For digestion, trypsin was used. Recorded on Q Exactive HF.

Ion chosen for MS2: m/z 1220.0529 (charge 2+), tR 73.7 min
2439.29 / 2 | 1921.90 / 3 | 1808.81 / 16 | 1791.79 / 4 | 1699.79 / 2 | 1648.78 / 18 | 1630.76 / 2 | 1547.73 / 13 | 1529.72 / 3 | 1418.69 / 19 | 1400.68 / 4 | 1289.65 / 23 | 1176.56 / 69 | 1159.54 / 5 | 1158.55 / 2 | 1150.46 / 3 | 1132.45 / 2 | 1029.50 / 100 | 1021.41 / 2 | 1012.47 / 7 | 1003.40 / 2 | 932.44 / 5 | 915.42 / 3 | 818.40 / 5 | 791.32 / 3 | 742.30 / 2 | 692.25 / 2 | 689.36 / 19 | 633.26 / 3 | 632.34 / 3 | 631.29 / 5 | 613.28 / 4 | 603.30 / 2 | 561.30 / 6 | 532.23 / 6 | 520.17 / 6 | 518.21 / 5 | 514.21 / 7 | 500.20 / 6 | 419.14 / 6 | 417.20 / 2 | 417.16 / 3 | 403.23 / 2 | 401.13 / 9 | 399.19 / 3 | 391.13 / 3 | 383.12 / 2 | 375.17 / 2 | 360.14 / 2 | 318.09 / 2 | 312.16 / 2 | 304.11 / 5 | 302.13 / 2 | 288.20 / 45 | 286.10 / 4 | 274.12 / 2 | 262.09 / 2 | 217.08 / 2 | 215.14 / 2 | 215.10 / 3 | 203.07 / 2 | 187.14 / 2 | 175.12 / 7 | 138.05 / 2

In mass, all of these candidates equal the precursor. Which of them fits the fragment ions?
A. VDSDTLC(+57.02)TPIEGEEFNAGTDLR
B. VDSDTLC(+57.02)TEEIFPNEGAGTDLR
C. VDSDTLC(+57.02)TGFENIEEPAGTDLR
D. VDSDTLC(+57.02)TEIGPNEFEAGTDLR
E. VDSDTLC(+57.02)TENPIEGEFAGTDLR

VDSDTLC(+57.02)TEEIFPNEGAGTDLR, option B. Compare the matched b and y ions: 15 for A, 24 for B, 15 for C, 17 for D and 17 for E.

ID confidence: near certain
Peaks accounted for: y1 +R 175.12 | y2 +L 288.20 | y3 +D 403.23 | y5 +GT 561.30 | y6 +A 632.34 | y7 +G 689.36 | y8 +E 818.40 | y9 +N 932.44 | y10 +P 1029.50 | y11 +F 1176.56 | y12 +I 1289.65 | y13 +E 1418.69 | y14 +E 1547.73 | y15 +T 1648.78 | y16 +C(+57.02) 1808.81 | y17 +L 1921.90 | b2 +VD 215.10 | b3 +S 302.13 | b4 +D 417.16 | b5 +T 518.21 | b6 +L 631.29 | b7 +C(+57.02) 791.32 | b9 +TE 1021.41 | b10 +E 1150.46 | y9-NH3 915.42 | y10-NH3 1012.47 | y11-H2O 1158.55 | y11-NH3 1159.54 | y13-H2O 1400.68 | y14-H2O 1529.72 | y15-H2O 1630.76 | y16-NH3 1791.79 | b5-H2O 500.20 | b6-H2O 613.28 | b9-H2O 1003.40 | b10-H2O 1132.45 | a6 603.30 | int(TL-CO) 187.14 | int(DS) 203.07 | int(TL) 215.14 | int(DT) 217.08 | int(C(+57.02)T) 262.09 | int(LC(+57.02)) 274.12 | int(SDT-H2O) 286.10 | int(SDT) 304.11 | int(DSD) 318.09 | int(TEE) 360.14 | int(TLC(+57.02)) 375.17 | int(C(+57.02)TE) 391.13 | int(SDTL) 417.20 | int(DSDT) 419.14 | int(C(+57.02)TEE) 520.17